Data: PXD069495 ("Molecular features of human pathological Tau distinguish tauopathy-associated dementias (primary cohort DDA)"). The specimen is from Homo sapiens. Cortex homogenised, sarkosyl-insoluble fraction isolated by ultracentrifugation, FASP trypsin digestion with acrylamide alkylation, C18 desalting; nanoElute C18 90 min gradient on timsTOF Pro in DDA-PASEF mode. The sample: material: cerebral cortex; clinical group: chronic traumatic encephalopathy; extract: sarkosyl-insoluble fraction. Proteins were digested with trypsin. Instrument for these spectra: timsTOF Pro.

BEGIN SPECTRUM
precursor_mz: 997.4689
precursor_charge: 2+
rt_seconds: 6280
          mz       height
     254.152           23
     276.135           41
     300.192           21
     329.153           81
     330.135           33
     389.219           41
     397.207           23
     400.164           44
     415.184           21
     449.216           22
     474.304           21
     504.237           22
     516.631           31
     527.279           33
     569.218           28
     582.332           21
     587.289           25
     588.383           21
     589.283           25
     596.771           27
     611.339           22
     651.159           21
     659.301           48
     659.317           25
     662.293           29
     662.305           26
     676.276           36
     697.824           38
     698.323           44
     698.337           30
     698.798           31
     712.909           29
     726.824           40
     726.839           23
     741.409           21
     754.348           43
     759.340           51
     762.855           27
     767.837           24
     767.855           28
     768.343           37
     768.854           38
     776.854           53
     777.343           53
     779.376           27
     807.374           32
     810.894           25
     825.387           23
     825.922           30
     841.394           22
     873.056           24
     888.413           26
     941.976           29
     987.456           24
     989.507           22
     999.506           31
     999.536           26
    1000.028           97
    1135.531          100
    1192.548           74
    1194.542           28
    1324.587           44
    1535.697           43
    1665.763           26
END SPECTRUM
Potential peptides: {"TPDTPFSLFEGMAGTIYF": "75%", "other": "25%"}
Fragment assignments: 329.153 y2; 415.184 b4; 659.301 b6; 841.394 b8-18; 1135.531 b10; 1192.548 b11; 1665.763 b16